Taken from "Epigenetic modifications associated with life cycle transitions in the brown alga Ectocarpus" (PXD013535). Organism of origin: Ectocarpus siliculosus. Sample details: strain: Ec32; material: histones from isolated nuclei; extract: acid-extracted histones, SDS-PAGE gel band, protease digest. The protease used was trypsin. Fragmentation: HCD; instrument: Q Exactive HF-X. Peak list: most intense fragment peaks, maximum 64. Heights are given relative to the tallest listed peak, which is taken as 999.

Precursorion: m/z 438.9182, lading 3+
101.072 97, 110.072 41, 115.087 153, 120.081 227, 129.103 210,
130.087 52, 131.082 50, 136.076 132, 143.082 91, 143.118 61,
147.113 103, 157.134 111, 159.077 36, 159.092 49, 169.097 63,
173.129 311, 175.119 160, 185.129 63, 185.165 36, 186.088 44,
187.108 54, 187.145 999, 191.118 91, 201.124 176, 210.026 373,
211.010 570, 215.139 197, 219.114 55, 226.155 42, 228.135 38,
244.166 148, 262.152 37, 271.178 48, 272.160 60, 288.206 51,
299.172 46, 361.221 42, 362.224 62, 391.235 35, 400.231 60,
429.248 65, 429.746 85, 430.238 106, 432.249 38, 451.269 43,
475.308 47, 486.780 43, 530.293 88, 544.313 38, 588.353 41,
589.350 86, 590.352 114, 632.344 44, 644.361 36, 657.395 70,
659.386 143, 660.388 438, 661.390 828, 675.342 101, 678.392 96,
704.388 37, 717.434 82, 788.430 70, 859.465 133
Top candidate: AAISIALNEERK 90%
Calculated mass: 1313.7303 Da | Backbone bonds with an ion: 7 of 11 | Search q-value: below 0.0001 | Source protein: Uncharacterized protein (Esi_0412_0008, D8LMZ3) | Taxon: Ectocarpus siliculosus | Observed mass: 1313.733 Da | Order not shown by the fragments: N8-R11
Marked peaks: 115.09 = a2, 129.10 = y1-H2O, 130.09 = y1-NH3, 143.08 = b2, 147.11 = y1, 430.24 = y7^2, 486.78 = y8^2, 530.29 = y9^2, 675.34 = y5, 788.43 = y6, 859.47 = y7